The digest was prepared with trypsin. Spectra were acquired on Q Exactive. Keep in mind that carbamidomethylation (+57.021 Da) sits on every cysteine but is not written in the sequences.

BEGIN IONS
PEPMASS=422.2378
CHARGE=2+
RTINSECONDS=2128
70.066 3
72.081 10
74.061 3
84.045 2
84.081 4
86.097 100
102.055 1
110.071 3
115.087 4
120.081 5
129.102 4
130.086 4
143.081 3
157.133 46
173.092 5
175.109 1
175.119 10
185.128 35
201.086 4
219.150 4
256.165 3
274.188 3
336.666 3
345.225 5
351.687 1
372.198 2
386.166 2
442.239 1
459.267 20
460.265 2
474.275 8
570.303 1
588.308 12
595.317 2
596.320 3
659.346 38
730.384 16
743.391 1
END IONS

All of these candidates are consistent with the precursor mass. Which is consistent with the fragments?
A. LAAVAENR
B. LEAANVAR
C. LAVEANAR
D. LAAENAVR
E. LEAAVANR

The answer is LAAENAVR, option D.

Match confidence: 0.99
Ion assignments:
imm. L/I	86.097
a2	157.133
y6	659.346
b2	185.128
y4	459.267
y7	730.384
y5	588.308
y1	175.119
imm. V	72.081
internal AE-CO	173.092
y3	345.225
internal AE	201.086
internal AA-CO	115.087
internal AA	143.081
b3	256.165
y2	274.188
internal AAEN	386.166
imm. E-H2O	84.045
y5-H2O	570.303
imm. E	102.055
y4-NH3	442.239